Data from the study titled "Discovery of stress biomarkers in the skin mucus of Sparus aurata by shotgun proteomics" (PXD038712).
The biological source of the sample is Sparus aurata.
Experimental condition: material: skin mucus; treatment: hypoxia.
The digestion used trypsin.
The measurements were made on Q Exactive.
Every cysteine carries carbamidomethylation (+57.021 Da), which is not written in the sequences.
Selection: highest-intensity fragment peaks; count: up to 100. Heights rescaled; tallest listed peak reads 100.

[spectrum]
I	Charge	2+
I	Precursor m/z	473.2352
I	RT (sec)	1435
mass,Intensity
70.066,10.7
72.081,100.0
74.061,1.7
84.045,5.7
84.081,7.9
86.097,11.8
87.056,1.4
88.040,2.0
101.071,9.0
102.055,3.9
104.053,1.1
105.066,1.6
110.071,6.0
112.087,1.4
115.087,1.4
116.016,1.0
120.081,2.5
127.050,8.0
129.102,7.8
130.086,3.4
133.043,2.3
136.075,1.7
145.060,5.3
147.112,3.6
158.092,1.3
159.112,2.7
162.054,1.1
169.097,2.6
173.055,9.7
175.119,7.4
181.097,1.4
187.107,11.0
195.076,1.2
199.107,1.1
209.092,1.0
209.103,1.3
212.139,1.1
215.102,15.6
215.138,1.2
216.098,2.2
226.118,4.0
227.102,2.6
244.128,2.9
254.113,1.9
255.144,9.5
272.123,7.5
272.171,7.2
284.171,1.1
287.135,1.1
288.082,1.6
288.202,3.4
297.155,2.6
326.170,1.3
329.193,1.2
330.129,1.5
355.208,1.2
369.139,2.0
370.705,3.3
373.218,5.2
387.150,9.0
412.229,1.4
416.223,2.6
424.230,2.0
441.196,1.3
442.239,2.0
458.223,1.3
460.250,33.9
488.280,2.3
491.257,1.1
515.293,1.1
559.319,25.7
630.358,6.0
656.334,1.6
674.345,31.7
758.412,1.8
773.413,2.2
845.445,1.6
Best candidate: GDVDVSTPR [99%]
Mods: none
Elemental formula: C38H64N12O16
Precursor mass error: -0.5 ppm
Intensity explained: 70%
Precursor neutral mass: 944.456 Da
Order not shown by the fragments: G1-D2
Fragment ions:
70.066,imm P
72.081,imm V
74.061,imm T
88.040,imm D
112.087,imm R-NH3
145.060,a(2)
158.092,y(1)-NH3
159.112,int. VS-CO
169.097,int. VS-H2O
173.055,b(2)
175.119,y(1)
181.097,int. TP-H2O
187.107,int. VS
199.107,int. TP
215.102,int. DV
244.128,a(3)
254.113,b(3)-H2O
255.144,y(2)-NH3
272.123,b(3)
272.171,y(2)
330.129,int. DVD
355.208,y(3)-H2O
369.139,b(4)-H2O
373.218,y(3)
387.150,b(4)
442.239,y(4)-H2O
460.250,y(4)
559.319,y(5)
656.334,y(6)-H2O
674.345,y(6)
773.413,y(7)